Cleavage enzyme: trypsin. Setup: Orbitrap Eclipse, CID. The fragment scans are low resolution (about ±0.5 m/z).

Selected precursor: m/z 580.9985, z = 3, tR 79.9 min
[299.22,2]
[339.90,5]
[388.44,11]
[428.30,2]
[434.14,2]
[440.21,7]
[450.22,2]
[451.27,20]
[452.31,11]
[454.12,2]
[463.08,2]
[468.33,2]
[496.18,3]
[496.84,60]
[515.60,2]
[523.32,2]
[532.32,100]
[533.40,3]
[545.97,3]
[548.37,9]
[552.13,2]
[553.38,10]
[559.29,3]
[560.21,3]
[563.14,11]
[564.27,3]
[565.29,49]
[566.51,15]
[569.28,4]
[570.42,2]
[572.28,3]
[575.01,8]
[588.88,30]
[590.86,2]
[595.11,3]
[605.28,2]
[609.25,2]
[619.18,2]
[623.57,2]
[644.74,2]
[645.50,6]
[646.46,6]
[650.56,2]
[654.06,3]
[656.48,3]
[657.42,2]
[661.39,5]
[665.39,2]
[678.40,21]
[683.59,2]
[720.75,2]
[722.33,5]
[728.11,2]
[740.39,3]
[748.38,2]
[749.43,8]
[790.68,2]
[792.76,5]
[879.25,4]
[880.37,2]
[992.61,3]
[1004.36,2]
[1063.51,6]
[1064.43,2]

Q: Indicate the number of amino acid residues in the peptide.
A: It has 10 residues.

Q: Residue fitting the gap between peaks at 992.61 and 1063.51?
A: The gap comes to 70.90. The residue that fits is alanine (A), residue mass 71.04.

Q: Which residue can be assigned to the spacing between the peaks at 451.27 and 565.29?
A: The difference is 114.02, which corresponds to asparagine (N), residue mass 114.04.

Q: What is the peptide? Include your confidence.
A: [+304.2071]-NEAEMLAINK[+304.2071] [99%]

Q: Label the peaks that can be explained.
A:
b5^2	440.21
y1	451.27
b6^2	496.84
b7^2	532.32
b2 or y2-NH3	548.37
y2	565.29
parent-H2O^3	575.01
b8^2	588.88
y3-NH3	661.39
y3	678.40
b4	748.38
y4	749.43
b6	992.61
b7	1063.51
b7 M+1	1064.43

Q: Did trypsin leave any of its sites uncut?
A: There are none.

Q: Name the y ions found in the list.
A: y1, y2, y3 and y4.